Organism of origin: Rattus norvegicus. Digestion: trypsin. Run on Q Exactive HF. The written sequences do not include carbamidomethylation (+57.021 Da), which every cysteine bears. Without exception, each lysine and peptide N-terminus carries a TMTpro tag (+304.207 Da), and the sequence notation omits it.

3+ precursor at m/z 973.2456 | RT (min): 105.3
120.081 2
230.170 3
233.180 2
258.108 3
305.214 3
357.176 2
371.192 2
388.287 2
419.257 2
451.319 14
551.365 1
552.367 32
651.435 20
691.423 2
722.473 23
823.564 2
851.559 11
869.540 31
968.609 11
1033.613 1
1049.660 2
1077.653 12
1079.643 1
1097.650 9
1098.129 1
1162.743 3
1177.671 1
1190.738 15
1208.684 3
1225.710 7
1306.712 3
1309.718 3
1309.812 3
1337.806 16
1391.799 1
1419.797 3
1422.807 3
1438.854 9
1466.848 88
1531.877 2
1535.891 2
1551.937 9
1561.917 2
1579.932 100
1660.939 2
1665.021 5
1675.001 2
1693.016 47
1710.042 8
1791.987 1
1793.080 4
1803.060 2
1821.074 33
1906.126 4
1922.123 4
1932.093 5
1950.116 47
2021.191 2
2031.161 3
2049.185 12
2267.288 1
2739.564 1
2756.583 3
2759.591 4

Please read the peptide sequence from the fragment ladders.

Precursor m/z 973.2456, charge 3+, neutral mass 2916.715 Da.

Starting from water plus a proton (19.018), the y series reads from the C-terminus:
y1 451.319: +432.301 = K(+304.21)
y2 552.367: +101.048 = T
y3 651.435: +99.068 = V
y4 722.473: +71.038 = A
y5 869.540: +147.067 = F
y6 968.609: +99.069 = V
y7 1097.650: +129.041 = E
y8 1225.710: +128.060 = Q
Delta (MH+ - last y): 1692.01 = an unassigned stretch

b ladder as read from the N-terminus, with a proton (1.007) as the base:
b1 419.257: +418.250 = N with the terminal +304.21
b2 851.559: +432.302 = K(+304.21)
b4 1077.653: +226.094 = a mass that would fit E + P
b5 1190.738: +113.085 = L/I
b6 1337.806: +147.068 = F
b7 1466.848: +129.042 = E
b8 1579.932: +113.084 = L/I
b9 1693.016: +113.084 = L/I
b10 1821.074: +128.058 = Q
b11 1950.116: +129.042 = E
b12 2049.185: +99.069 = V
b14 2267.288: +218.103 = a mass that would fit A + F
From the final b ion to the whole peptide (MH+ minus water): 632.42 = an unassigned stretch

These steps get as far as NK<226.094>LFELLQEVFAVTK, leaving the gaps open. Leu and Ile weigh the same, so both are written L.

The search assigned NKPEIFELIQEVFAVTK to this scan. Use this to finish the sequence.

226.094 = PE (calculated 226.095)
Total: 2916.715 Da calculated, 2916.715 Da from the precursor.

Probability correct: 0.99
Identified fragments: 120.08 imm. F | 258.11 int QE | 305.21 whole tag | 357.18 int QEV | 371.19 int IQE | 419.26 b(1) | 451.32 y(1) | 552.37 y(2) | 651.44 y(3) | 722.47 y(4) | 823.56 a(2) | 851.56 b(2) | 869.54 y(5) | 968.61 y(6) | 1049.66 a(4) | 1077.65 b(4) | 1079.64 y(7)-H2O | 1097.65 y(7) | 1162.74 a(5) | 1190.74 b(5) | 1208.68 y(8)-NH3 | 1225.71 y(8) | 1309.81 a(6) | 1337.81 b(6) | 1438.85 a(7) | 1466.85 b(7) | 1551.94 a(8) | 1561.92 b(8)-H2O | 1579.93 b(8) | 1665.02 a(9) | 1675.00 b(9)-H2O | 1693.02 b(9) | 1793.08 a(10) | 1803.06 b(10)-H2O | 1821.07 b(10) | 1922.12 a(11) | 1932.09 b(11)-H2O | 1950.12 b(11) | 2021.19 a(12) | 2031.16 b(12)-H2O | 2049.19 b(12) | 2267.29 b(14)